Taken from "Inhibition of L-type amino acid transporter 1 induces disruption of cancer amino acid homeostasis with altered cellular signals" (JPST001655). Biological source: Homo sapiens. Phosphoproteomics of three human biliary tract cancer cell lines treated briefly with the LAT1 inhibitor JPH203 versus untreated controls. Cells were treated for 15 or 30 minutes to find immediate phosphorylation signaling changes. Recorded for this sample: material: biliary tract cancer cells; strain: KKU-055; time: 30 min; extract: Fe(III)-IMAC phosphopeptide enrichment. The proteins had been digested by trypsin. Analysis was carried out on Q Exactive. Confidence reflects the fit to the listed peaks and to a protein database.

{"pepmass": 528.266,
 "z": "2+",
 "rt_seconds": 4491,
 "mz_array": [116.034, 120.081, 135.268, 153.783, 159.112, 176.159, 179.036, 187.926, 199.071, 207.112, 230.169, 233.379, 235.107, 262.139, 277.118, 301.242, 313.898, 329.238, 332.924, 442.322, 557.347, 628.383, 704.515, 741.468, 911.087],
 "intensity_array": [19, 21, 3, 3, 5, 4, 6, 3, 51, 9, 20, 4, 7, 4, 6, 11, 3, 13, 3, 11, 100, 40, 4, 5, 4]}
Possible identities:
#1 [TMT6plex]-VLDALES[Phospho] [99%]
Modifications: a TMT 6/10/11-plex tag on the N-terminus and phosphorylation on S7; Bonds covered: 5 of 6; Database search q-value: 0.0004; Precursor neutral mass: 1054.517 Da; Order not fixed by the main ion series: E6-S7
Fragment assignments: 557.347 is b3 | 628.383 is b4 | 230.169 is tag ion | 329.238 is b1 | 301.242 is a1 | 442.322 is b2 | 741.468 is b5